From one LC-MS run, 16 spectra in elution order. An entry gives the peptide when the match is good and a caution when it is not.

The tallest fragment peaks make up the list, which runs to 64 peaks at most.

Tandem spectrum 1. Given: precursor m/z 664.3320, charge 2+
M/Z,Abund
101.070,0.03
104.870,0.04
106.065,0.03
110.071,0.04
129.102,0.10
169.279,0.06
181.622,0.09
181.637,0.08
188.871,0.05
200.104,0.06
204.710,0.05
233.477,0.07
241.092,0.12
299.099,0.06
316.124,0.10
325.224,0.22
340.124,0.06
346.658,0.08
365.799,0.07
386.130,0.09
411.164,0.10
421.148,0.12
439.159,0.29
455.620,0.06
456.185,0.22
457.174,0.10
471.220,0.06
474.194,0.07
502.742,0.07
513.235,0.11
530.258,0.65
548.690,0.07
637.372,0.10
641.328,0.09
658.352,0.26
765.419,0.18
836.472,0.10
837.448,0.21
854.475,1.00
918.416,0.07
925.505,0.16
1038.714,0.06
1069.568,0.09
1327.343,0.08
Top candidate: GSNGSAPVKPTNQA
Estimated confidence: 90%
Matched intensity: 66%
Explained peaks:
854.475  y8
530.258  y5
658.352  y6
456.185  b6-H2O
325.224  internal-PVK
837.448  y8-NH3
925.505  y9
241.092  b3-H2O
513.235  y5-NH3
836.472  y8-H2O
316.124  b4
637.372  internal-PVKPTN
457.174  b6-NH3
641.328  y6-NH3
1069.568  y11
386.130  b5-NH3
474.194  b6
299.099  b4-NH3
200.104  y2-H2O
101.070  Imm-Q

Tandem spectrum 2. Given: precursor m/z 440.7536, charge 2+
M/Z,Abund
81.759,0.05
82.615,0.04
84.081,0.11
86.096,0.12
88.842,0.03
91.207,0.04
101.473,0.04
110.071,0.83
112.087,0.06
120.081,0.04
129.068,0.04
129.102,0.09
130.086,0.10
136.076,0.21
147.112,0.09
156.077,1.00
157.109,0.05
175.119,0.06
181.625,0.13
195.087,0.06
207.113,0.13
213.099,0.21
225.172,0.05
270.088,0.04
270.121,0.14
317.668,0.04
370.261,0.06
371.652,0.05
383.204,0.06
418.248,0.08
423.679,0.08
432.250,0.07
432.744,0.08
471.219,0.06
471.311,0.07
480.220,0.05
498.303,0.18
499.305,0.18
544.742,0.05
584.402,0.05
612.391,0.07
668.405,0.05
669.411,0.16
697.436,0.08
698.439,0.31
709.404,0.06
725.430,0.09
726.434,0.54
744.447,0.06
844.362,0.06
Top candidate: RIVELGGH
Estimated confidence: 95%
Matched intensity: 45%
Explained peaks:
156.077  y1
110.071  Imm-H
213.099  y2
498.303  b4
270.121  y3
86.096  Imm-L/I
725.430  b7
697.436  a7
195.087  y2-H2O
383.204  y4
112.087  Imm-R-NH3
668.405  b6

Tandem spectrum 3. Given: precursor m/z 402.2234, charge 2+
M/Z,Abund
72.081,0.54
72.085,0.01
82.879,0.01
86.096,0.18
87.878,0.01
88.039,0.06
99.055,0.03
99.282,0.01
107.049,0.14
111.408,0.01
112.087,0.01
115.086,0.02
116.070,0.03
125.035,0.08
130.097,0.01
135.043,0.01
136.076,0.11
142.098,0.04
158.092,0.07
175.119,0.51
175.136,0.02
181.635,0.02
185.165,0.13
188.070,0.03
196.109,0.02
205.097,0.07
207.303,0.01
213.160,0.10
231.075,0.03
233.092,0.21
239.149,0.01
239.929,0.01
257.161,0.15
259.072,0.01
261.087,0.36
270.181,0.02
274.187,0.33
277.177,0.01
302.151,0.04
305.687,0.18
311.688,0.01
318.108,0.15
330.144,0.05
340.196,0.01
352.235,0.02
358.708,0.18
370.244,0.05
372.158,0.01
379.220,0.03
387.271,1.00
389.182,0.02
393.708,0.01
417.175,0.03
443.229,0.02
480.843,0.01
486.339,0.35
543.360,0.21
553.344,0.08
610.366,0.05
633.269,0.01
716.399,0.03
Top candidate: D[Dehydrated]YGVIVR
Estimated confidence: 90%
Matched intensity: 76%
Explained peaks:
387.271  y3
72.081  Imm-V
175.119  y1
261.087  b2
486.339  y4
274.187  y2
543.360  y5
233.092  a2
86.096  Imm-L/I
318.108  b3
257.161  y2-NH3
185.165  internal-VI-CO
136.076  Imm-Y
213.160  internal-VI
158.092  y1-NH3
370.244  y3-NH3
417.175  b4
389.182  a4
270.181  internal-GVI
112.087  Imm-R-NH3
393.708  precursor-NH3++

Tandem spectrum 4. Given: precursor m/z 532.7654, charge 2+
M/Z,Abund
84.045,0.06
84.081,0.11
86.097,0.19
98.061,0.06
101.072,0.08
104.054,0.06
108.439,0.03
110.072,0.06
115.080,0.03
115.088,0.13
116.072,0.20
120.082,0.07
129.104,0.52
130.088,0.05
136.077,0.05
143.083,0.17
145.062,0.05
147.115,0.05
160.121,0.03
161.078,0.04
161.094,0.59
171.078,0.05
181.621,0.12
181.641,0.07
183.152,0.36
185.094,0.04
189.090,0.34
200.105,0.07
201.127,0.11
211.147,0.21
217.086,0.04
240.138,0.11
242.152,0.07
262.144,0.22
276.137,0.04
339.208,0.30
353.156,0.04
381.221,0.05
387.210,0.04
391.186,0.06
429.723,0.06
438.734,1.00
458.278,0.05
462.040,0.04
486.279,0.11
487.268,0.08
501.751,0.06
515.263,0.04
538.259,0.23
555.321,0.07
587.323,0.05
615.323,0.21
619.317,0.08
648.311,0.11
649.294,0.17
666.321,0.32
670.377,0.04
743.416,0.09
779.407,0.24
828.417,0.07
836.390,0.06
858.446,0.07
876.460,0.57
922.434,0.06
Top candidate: TSPLQFEKD
Estimated confidence: 99%
Matched intensity: 67%
Explained peaks:
438.734  y7++
161.094  a2
876.460  y7
183.152  internal-PL-CO
189.090  b2
666.321  y5
339.208  internal-PLQ
779.407  y6
538.259  y4
262.144  y2
615.323  internal-PLQFE
211.147  internal-PL
86.097  Imm-L/I
649.294  y5-NH3
486.279  internal-PLQF
648.311  y5-H2O
84.081  Imm-K-NH3
743.416  internal-PLQFEK
101.072  Imm-Q
120.082  Imm-F
242.152  internal-LQ
858.446  y7-H2O
84.045  Imm-E-H2O
391.186  y3
381.221  b4-H2O
171.078  b2-H2O
276.137  internal-QF
185.094  internal-SP

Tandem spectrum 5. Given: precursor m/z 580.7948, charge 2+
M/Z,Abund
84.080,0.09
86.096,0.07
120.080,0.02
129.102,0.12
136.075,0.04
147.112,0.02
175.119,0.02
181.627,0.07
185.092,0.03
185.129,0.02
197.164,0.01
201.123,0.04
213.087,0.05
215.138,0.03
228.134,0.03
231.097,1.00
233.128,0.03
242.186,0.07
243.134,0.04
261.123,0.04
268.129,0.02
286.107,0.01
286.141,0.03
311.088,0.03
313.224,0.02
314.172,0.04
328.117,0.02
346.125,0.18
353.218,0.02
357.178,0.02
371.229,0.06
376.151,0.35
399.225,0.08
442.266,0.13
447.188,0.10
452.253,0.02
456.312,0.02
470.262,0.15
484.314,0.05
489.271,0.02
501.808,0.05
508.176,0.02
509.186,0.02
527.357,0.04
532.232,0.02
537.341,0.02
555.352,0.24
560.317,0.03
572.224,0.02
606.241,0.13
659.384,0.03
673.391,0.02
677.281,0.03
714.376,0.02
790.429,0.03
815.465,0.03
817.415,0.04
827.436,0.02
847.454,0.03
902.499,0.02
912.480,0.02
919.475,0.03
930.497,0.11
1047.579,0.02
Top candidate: LKELAPYDPD
Estimated confidence: 99%
Matched intensity: 73%
Explained peaks:
231.097  y2
376.151  internal-PYD
555.352  b5
346.125  y3
606.241  y5
442.266  internal-KELA
930.497  b8
447.188  internal-APYD
84.080  Imm-K-NH3
86.096  Imm-L/I
242.186  b2
371.229  b3
213.087  y2-H2O
484.314  b4
314.172  internal-ELA
527.357  a5
243.134  internal-EL
136.075  Imm-Y
261.123  internal-PY
677.281  y6
233.128  internal-PY-CO
815.465  b7
215.138  internal-EL-CO
509.186  y4
185.129  internal-LA
353.218  b3-H2O
328.117  y3-H2O
537.341  b5-H2O
902.499  a8
912.480  b8-H2O

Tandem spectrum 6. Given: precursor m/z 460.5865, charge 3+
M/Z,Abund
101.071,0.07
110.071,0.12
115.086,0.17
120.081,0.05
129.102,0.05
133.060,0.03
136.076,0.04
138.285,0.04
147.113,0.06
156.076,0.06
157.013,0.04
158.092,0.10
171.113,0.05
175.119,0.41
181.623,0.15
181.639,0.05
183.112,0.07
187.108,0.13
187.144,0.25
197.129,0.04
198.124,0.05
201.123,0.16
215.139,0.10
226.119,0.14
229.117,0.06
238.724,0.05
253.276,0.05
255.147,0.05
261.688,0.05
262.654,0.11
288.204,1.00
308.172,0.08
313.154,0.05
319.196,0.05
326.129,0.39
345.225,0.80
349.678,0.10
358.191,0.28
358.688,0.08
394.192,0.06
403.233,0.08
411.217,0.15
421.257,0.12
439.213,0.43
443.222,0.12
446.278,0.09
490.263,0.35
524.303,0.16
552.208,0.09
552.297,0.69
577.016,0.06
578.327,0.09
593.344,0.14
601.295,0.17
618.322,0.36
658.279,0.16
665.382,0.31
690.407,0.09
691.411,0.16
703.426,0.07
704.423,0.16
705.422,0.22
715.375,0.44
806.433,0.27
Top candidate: MGHILIPQSDLR
Estimated confidence: 99%
Matched intensity: 59%
Explained peaks:
288.204  y2
552.297  b5
715.375  y6
439.213  b4
175.119  y1
326.129  b3
618.322  y5
490.263  y4
665.382  b6
358.191  y6++
601.295  y5-NH3
524.303  a5
201.123  internal-DL-CO
411.217  a4
226.119  internal-PQ
110.071  Imm-H
421.257  internal-GHIL
349.678  y6-NH3++
158.092  y1-NH3
403.233  y3
308.172  internal-GHI
101.071  Imm-Q
229.117  internal-DL
198.124  internal-PQ-CO
313.154  internal-PQS

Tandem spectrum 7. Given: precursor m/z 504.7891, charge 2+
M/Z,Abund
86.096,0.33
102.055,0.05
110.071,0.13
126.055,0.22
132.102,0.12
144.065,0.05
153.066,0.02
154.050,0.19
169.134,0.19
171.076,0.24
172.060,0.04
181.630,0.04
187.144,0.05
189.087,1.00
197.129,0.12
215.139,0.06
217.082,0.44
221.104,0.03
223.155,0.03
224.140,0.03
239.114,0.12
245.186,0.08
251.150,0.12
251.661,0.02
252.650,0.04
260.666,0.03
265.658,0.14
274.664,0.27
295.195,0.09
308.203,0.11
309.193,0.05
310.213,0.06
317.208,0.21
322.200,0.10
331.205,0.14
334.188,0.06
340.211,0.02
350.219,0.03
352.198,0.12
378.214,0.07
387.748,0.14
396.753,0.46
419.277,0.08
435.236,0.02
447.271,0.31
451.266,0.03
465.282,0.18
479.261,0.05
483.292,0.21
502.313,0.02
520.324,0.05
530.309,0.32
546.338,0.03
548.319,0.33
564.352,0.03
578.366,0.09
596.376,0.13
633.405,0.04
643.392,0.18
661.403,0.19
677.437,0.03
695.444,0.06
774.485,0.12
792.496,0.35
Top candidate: SEPVIHTLL
Estimated confidence: 99%
Matched intensity: 66%
Explained peaks:
189.087  a2
396.753  y7++
217.082  b2
792.496  y7
548.319  internal-PVIHT
86.096  Imm-L/I
447.271  internal-PVIH
483.292  y4
661.403  internal-PVIHTL
169.134  internal-PV-CO
465.282  y4-H2O
387.748  y7-H2O++
110.071  Imm-H
596.376  y5
251.150  internal-IH
132.102  y1
352.198  internal-IHT
239.114  internal-HT
774.485  y7-H2O
197.129  internal-PV
578.366  y5-H2O
245.186  y2
334.188  internal-IHT-H2O
310.213  internal-PVI
695.444  y6
215.139  internal-TL
187.144  internal-TL-CO
102.055  Imm-E
223.155  internal-IH-CO
221.104  internal-HT-H2O
451.266  internal-VIHT
677.437  y6-H2O
350.219  internal-VIH

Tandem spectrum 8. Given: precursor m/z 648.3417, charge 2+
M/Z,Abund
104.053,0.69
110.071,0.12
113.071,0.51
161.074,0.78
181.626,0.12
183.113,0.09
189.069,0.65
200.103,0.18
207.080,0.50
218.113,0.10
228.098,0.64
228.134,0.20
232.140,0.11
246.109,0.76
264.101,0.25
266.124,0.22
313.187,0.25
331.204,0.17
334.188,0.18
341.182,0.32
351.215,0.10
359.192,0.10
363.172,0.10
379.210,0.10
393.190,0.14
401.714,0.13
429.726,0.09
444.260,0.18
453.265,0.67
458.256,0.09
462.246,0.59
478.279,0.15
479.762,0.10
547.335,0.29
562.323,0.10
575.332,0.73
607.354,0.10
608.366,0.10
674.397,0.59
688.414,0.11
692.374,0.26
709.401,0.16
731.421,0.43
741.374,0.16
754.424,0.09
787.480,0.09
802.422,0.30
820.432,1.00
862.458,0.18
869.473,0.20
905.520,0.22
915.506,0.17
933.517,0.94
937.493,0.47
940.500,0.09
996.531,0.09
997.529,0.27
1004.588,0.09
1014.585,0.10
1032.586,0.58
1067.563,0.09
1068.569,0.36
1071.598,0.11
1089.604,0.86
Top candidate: IN[Deamidated]AGANFYIVGR
Estimated confidence: 40%
Other possibilities: INAGAN[Deamidated]FYIVGR (confidence 15%)
Explained peaks (best match):
232.140  y2
607.354  y5
996.531  y9
1067.563  y10
754.424  y6

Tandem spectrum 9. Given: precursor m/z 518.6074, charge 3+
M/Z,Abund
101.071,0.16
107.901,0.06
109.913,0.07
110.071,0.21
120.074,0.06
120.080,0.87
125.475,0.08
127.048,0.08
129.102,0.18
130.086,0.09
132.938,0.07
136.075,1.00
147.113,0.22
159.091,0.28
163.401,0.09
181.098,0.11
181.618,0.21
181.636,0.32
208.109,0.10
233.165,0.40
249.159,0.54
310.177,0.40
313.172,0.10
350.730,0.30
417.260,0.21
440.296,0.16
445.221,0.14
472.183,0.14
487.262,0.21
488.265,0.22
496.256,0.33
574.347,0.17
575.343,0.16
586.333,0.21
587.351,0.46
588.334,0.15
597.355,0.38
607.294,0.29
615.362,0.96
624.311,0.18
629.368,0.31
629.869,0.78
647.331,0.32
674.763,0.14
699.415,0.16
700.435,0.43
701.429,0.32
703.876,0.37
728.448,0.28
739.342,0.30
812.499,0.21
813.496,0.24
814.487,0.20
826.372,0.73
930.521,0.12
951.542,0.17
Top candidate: FIRPTLSDQWYK
Estimated confidence: 99%
Matched intensity: 52%
Explained peaks:
136.075  Imm-Y
615.362  b5
120.080  Imm-F
826.372  y6
310.177  y2
233.165  a2
597.355  b5-H2O
703.876  y11++
496.256  y3
647.331  y10++
739.342  y5
607.294  y4-NH3
159.091  Imm-W
728.448  b6
147.113  y1
417.260  b3
624.311  y4
129.102  y1-H2O
101.071  Imm-Q
930.521  b8
130.086  y1-NH3

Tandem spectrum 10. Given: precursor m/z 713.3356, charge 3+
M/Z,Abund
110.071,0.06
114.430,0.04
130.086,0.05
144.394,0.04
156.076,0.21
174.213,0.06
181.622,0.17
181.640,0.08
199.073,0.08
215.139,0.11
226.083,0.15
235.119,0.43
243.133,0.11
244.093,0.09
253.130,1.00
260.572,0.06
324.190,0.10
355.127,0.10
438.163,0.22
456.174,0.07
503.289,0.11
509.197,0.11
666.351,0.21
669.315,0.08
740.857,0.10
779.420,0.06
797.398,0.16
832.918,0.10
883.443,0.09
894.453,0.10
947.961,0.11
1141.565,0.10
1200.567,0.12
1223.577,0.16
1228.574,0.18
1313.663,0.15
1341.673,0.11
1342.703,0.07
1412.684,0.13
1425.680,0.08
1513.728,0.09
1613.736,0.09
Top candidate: ENETALSGPRPMEWSTVPH
Estimated confidence: 90%
Matched intensity: 46%
Explained peaks:
253.130  y2
235.119  y2-H2O
156.076  y1
797.398  y14++
226.083  b2-H2O
947.961  y17++
355.127  b3-H2O
740.857  y13++
832.918  y15++
883.443  y16++
244.093  b2
456.174  b4-H2O
110.071  Imm-H

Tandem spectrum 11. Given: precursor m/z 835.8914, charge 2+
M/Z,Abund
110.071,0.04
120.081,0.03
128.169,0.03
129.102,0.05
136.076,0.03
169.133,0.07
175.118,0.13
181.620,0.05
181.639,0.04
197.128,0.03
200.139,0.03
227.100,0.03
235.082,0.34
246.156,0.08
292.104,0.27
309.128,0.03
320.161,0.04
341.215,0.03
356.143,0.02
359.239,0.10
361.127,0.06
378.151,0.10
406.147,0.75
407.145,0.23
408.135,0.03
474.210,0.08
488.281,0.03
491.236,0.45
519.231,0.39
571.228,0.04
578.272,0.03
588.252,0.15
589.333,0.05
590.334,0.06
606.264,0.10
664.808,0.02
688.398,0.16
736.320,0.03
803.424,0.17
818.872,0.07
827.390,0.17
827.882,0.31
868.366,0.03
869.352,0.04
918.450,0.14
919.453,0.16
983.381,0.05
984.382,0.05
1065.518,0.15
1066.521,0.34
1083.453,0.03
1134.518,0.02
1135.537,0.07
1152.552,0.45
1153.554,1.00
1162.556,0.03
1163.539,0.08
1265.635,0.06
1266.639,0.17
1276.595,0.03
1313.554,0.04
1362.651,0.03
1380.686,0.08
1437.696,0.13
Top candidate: HNGN[Ammonia-loss]ISFDDVTEIAR
Estimated confidence: 45%
Other possibilities: HN[Ammonia-loss]GNISFDDVTEIAR (confidence 30%)
Explained peaks (best match):
406.147  b4
491.236  a5
1152.552  y10
519.231  b5
235.082  b2-NH3
292.104  b3-NH3
803.424  y7
688.398  y6
1065.518  y9
588.252  b6-H2O
918.450  y8
175.118  y1
378.151  a4
606.264  b6
359.239  y3
246.156  y2
1265.635  y11
984.382  b9 M+1
589.333  y5
983.381  b9
110.071  Imm-H
488.281  y4
309.128  b3
120.081  Imm-F
1362.651  y12

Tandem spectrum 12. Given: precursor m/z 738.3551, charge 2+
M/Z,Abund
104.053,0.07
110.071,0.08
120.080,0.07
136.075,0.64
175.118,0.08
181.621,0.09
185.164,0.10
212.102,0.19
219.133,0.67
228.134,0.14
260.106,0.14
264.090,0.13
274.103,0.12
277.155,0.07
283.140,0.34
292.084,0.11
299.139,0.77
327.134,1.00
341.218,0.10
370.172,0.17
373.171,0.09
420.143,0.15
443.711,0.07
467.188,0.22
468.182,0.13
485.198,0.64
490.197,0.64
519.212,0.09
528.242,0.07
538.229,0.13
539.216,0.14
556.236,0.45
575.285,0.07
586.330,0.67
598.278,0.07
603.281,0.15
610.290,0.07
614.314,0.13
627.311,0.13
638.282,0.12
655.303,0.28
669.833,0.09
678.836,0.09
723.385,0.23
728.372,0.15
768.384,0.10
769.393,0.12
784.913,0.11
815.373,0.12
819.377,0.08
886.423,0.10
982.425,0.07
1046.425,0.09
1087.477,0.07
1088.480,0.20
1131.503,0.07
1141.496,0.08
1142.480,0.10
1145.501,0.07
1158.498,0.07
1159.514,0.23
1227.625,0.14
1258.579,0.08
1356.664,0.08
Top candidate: YYYLPNASDAVIS
Estimated confidence: 99%
Matched intensity: 48%
Explained peaks:
327.134  b2
299.139  a2
219.133  y2
490.197  b3
485.198  internal-PNASD
136.075  Imm-Y
556.236  internal-PNASDA
283.140  internal-PNA
370.172  internal-PNAS
603.281  b4
274.103  internal-ASD
373.171  internal-SDAV
1087.477  b9
575.285  a4

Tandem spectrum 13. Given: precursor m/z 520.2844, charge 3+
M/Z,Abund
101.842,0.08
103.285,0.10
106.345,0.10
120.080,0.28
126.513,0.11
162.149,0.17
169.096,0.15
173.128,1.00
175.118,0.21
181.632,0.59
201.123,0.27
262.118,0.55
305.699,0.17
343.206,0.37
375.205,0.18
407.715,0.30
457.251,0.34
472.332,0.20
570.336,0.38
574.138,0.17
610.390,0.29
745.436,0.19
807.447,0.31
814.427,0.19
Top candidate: TVFNILGPM[Oxidation]LNPAR
Estimated confidence: 90%
Matched intensity: 65%
Explained peaks:
173.128  a2
262.118  internal-FN
570.336  y5
343.206  y3
457.251  y4
807.447  y8-CH4SO
407.715  y7++
120.080  Imm-F
201.123  b2
175.118  y1
814.427  y7
169.096  internal-PA

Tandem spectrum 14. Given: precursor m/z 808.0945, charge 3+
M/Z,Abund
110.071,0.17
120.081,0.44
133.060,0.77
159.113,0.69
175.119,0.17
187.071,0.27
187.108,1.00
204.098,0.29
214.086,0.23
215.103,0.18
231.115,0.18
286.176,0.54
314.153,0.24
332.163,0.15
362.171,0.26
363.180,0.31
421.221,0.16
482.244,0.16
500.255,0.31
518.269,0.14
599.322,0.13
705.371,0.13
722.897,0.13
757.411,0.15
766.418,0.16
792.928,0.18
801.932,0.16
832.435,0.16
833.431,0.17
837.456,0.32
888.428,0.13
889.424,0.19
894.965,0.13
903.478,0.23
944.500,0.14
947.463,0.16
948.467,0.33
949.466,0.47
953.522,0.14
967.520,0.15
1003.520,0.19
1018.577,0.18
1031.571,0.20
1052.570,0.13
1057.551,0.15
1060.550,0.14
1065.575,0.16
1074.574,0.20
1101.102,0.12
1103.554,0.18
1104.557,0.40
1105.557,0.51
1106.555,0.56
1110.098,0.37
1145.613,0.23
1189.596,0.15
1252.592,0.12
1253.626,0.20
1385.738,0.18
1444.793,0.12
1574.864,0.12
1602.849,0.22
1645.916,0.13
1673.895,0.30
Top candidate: SVVMTVPSHVASGLLRPLSESAAN
Estimated confidence: 90%
Matched intensity: 47%
Explained peaks:
187.108  b2
133.060  y1
159.113  a2
286.176  b3
1110.098  b22++
500.255  b5-H2O
204.098  y2
187.071  y2-NH3
362.171  y4
314.153  internal-VMT-H2O
903.478  y18++
1145.613  b23++
1074.574  b21++
1385.738  y14
231.115  internal-VM
110.071  Imm-H
421.221  internal-VPSH
1065.575  b21-H2O++
1057.551  y10
332.163  internal-VMT
1060.550  y21-NH3++
518.269  b5
944.500  y19-NH3++
894.965  y18-NH3++
599.322  b6-H2O
1101.102  b22-H2O++

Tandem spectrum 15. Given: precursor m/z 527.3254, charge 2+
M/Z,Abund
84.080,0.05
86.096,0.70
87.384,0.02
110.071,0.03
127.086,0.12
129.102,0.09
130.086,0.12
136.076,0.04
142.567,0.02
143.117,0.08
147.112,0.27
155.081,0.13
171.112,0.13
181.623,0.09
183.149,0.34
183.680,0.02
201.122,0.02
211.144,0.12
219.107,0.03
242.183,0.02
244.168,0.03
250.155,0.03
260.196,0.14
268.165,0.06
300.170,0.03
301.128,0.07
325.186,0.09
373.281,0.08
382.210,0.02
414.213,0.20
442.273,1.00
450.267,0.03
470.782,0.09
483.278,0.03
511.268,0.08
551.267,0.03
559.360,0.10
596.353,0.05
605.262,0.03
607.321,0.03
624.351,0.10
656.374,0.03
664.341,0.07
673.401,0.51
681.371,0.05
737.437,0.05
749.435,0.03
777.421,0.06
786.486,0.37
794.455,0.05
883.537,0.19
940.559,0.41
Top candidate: LGPINWLIK
Estimated confidence: 99%
Matched intensity: 91%
Explained peaks:
442.273  y7++
86.096  Imm-L/I
673.401  y5
940.559  y8
786.486  y6
183.149  internal-PI-CO
147.112  y1
414.213  internal-INW
883.537  y7
260.196  y2
171.112  b2
155.081  internal-GP
130.086  y1-NH3
211.144  internal-PI
127.086  internal-GP-CO
559.360  y4
624.351  internal-PINWL
470.782  y8++
325.186  internal-PIN
129.102  y1-H2O
373.281  y3
511.268  internal-PINW
143.117  a2
664.341  b6-NH3
301.128  internal-NW
777.421  b7-NH3
268.165  b3
681.371  b6
84.080  Imm-K-NH3
794.455  b7
737.437  internal-PINWLI
656.374  y5-NH3
300.170  internal-WL
250.155  b3-H2O
382.210  internal-GPIN

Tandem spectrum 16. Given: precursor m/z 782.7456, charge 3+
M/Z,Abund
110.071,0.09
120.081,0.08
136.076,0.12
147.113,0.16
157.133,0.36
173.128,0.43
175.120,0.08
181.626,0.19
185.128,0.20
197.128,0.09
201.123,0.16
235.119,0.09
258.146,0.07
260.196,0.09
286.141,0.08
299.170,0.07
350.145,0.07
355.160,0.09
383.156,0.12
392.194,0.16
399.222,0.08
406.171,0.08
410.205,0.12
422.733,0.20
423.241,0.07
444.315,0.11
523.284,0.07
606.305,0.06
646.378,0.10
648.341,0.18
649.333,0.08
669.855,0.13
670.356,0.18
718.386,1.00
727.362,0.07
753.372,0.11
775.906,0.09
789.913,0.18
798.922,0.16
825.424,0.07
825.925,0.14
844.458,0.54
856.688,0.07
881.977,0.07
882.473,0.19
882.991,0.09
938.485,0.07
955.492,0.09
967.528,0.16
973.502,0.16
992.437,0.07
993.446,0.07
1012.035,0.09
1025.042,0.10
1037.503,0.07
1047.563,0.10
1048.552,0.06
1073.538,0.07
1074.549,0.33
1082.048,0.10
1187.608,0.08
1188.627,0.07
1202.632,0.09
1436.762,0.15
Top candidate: ALNN[Deamidated]GLLVDPHDQQAISDALLK
Estimated confidence: 70%
Other possibilities: ALNNGLLVDPHDQ[Deamidated]QAISDALLK (confidence 10%); ALNNGLLVDPHDQQ[Deamidated]AISDALLK (confidence 10%)
Explained peaks (best match):
718.386  y13++
157.133  a2
185.128  b2
670.356  y12++ M+1
147.113  y1
825.925  y15++ M+1
669.855  y12++
444.315  y4
646.378  y6
110.071  Imm-H
260.196  y2
775.906  y14++
286.141  internal-N[Deamidated]GL
399.222  internal-N[Deamidated]GLL
350.145  internal-DPH
881.977  y16++
299.170  b3
825.424  y15++

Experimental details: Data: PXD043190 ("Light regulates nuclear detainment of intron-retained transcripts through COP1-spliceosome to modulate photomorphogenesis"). organism=Arabidopsis thaliana. Sample details: genotype: DCS3 overexpression (HA tag); treatment: immunoprecipitation bait DCS3 (HA tag). Proteolysis was carried out with trypsin. Precursors were fragmented using HCD; instrument: Orbitrap Fusion.